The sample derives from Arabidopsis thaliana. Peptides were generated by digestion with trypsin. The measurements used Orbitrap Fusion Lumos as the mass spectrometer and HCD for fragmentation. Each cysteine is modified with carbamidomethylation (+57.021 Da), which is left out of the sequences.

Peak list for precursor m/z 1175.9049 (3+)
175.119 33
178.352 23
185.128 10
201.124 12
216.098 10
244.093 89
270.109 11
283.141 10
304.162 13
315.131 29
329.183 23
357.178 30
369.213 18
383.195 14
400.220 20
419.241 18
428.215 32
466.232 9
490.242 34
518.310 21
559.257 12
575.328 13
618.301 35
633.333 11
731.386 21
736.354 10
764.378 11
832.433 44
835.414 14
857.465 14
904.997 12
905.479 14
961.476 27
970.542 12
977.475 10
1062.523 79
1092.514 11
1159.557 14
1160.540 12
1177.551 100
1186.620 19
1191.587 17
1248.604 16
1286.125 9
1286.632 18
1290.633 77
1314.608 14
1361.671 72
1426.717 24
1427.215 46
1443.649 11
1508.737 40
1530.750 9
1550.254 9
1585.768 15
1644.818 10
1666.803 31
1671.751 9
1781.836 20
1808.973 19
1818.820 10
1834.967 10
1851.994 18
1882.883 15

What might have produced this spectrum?
GGEIAMDPLAHVGPGQLTDGTFALDTETLQWER, firm

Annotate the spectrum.
175.119 -> y1, 304.162 -> y2, 490.242 -> y3, 618.301 -> y4, 731.386 -> y5, 832.433 -> y6, 961.476 -> y7, 1062.523 -> y8, 1177.551 -> y9, 1290.633 -> y10, 1361.671 -> y11, 1508.737 -> y12, 1666.803 -> y14, 1781.836 -> y15, 1882.883 -> y16, 1286.125 -> y23^2+, 1426.717 -> y26^2+, 244.093 -> b3, 357.178 -> b4, 428.215 -> b5, 559.257 -> b6, 1092.514 -> b11, 1191.587 -> b12, 1248.604 -> b13, 1530.750 -> b16, 216.098 -> a3, 329.183 -> a4, 400.220 -> a5, 185.128 -> internal IA, 283.141 -> internal PGQ, 419.241 -> internal PLAH, 518.310 -> internal PLAHV, 575.328 -> internal PLAHVG, 1286.632 -> y23^2+ iso1, 1427.215 -> y26^2+ iso1

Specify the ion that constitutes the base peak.
m/z 1177.551 corresponds to y9, i.e. the last 9 residues (DTETLQWER), charge 1+.

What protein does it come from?
Thiohydroximate-O-sulfate sulfur/sulfate-lyase (nitrile-forming) NSP1 (NSP1, Q9SDM9), residues 384 to 416 (shared; other genes: 5).